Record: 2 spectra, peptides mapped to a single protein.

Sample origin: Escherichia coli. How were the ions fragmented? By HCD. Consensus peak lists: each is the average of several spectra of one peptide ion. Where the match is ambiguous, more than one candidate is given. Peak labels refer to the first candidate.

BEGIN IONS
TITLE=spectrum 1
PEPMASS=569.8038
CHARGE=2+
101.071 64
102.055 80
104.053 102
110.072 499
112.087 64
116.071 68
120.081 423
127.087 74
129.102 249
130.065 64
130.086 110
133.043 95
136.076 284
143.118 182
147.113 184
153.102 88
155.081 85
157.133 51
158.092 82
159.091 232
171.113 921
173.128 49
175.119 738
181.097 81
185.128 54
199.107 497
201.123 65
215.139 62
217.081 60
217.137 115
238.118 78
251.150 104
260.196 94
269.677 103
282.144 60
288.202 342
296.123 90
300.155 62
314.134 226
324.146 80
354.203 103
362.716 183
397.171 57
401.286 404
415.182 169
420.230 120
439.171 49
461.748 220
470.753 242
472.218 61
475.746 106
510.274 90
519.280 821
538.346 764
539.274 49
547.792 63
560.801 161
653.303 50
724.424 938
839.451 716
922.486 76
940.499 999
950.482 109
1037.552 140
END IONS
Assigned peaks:
175.119 → y1 +R
288.202 → y2 +L
401.286 → y3 +L
538.346 → y4 +H
269.677 → y4++
724.424 → y5 +W
362.716 → y5++
839.451 → y6 +D
420.230 → y6++
940.499 → y7 +T
470.753 → y7++
1037.552 → y8 +P
519.280 → y8++
199.107 → b2 +TP
300.155 → b3 +T
415.182 → b4 +D
158.092 → y1-NH3
354.203 → y5-NH3++
922.486 → y7-H2O
461.748 → y7-H2O++
510.274 → y8-H2O++
181.097 → b2-H2O
282.144 → b3-H2O
397.171 → b4-H2O
171.113 → a2
560.801 → precursor-H2O++
217.081 → int. TD
251.150 → int. HL
296.123 → int. PTD-H2O
314.134 → int. PTD
324.146 → int. WH
439.171 → int. DWH
110.072 → imm H
112.087 → imm R-NH3
159.091 → imm W
Best hit: TPTDWHLLR
Assignment confidence: 0.99

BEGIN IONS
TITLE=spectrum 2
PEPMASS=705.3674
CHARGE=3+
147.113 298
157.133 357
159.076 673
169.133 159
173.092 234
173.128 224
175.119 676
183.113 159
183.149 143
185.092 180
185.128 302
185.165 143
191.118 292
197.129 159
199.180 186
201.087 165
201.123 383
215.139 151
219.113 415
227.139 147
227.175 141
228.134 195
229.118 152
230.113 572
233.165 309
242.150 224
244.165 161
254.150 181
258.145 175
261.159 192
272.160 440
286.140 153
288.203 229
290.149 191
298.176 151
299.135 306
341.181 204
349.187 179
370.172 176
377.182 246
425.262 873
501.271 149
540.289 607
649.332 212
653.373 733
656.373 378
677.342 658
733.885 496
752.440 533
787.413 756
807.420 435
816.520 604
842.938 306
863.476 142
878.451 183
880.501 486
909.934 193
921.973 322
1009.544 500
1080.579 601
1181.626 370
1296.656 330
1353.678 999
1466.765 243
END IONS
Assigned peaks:
175.119 → y1 +R
288.203 → y2 +L
425.262 → y3 +H
540.289 → y4 +D
653.373 → y5 +I
752.440 → y6 +V
880.501 → y7 +Q
1009.544 → y8 +E
1080.579 → y9 +A
1181.626 → y10 +T
1296.656 → y11 +N(+0.98)
1353.678 → y12 +G
677.342 → y12++
1466.765 → y13 +L
733.885 → y13++
807.420 → y14++ +F
842.938 → y15++ +A
878.451 → y16++ +A
921.973 → y17++ +S
159.076 → b2 +TG
272.160 → b3 +I
501.271 → b6 +SAA
863.476 → y7-NH3
254.150 → b3-H2O
341.181 → b4-H2O
244.165 → a3
173.092 → int. TA
173.128 → int. IS-CO
183.113 → int. IS-H2O
191.118 → int. AF-CO
201.087 → int. AE
201.123 → int. IS
219.113 → int. AF
228.134 → int. QV
229.118 → int. ID
230.113 → int. SAA
233.165 → int. FL-CO
258.145 → int. GIS
261.159 → int. FL
286.140 → int. LGN(+0.98)
290.149 → int. AAF
377.182 → int. SAAF
Best hit: TGISAAFLGN(+0.98)TAEQVIDHLR
Assignment confidence: 0.99

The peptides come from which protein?
Universal stress protein E (uspE, P0AAC0).

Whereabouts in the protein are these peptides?
TPTDWHLLR (128-136), TGISAAFLGNTAEQVIDHLR (274-293).

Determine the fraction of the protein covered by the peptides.
9% of the protein: 29 of 316 residues.